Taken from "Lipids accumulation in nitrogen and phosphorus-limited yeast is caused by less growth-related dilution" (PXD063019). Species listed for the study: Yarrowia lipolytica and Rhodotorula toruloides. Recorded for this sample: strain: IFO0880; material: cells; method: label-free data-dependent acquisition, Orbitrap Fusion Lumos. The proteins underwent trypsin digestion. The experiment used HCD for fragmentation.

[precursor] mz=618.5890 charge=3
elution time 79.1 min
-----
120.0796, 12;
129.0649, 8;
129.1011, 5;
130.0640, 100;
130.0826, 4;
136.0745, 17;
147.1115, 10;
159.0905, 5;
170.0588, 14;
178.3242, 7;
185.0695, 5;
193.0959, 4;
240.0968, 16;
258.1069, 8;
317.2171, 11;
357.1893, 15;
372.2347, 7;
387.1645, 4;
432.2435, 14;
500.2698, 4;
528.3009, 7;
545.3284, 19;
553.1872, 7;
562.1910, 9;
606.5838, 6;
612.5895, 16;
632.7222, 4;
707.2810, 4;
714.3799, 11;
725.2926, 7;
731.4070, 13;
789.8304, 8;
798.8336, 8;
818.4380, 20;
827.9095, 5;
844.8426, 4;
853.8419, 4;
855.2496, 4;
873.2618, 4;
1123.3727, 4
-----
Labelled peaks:
| m/z | ion |
|---|---|
| 120.08 | imm F |
| 129.10 | y1-H2O |
| 136.07 | imm Y |
| 147.11 | y1 |
| 159.09 | imm W |
| 240.10 | b2-H2O |
| 258.11 | b2 |
| 317.22 | y3 |
| 387.16 | b3-H2O |
| 432.24 | y4 |
| 528.30 | y5-NH3 |
| 545.33 | y5 |
| 612.59 | p-H2O+++ |
| 714.38 | y6-NH3 |
| 725.29 | y13++ |
| 731.41 | y6 |
| 789.83 | y14-H2O++ |
| 798.83 | y14++ |
| 818.44 | y7 |
| 853.84 | y15-H2O++ |
| 855.25 | b8-H2O |
| 873.26 | b8 |
Assignment: EQFSDGVGYSWIDGLK, carrying an iron(III) ion in place of three protons (+52.911 Da) at an undetermined site
Probability correct: 0.90